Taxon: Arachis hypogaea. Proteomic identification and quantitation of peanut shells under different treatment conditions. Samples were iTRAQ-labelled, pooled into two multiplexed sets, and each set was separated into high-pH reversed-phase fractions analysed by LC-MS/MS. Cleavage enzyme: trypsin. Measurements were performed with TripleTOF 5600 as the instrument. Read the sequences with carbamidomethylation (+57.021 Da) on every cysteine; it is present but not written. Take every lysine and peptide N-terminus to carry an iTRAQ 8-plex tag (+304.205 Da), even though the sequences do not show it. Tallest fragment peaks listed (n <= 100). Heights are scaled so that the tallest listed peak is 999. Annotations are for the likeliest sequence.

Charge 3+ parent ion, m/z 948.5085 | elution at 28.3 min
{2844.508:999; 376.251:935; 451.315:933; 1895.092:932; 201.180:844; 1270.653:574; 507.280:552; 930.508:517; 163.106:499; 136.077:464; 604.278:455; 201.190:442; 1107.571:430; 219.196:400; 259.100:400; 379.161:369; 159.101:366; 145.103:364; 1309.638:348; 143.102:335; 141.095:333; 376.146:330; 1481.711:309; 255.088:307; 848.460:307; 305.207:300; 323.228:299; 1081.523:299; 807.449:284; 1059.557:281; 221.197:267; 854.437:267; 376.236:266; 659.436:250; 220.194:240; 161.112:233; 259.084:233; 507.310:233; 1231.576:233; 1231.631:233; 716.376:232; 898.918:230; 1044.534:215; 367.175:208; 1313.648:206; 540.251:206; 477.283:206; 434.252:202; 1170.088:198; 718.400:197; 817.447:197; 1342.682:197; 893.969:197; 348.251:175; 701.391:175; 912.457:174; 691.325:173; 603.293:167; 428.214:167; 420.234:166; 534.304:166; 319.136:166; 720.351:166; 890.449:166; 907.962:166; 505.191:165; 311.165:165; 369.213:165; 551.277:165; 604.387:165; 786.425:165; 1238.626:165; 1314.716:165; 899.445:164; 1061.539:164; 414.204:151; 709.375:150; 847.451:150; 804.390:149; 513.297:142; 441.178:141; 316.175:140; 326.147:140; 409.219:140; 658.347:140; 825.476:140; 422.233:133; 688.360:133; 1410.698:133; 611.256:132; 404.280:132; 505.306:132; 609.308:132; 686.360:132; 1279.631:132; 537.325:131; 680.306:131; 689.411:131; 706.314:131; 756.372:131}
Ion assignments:
451.315	y1
930.508	y6
1059.557	y7
376.251	b1
507.280	b2
718.400	b4
817.447	b5
807.449	b12(2+)
1044.534	b7-NH3
348.251	a1
136.077	immonium Y
Top hit: AMPNVLMLRPADGNETAGSYK, 90%
Formula: C109[13C]14H203N33[15N]2O37S2; Monoisotopic mass: 2842.4931 Da; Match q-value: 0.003; Precursor neutral mass: 2842.504 Da; Order taken from the database: P3-N4, L6-D12, G13-N14, T16-Y20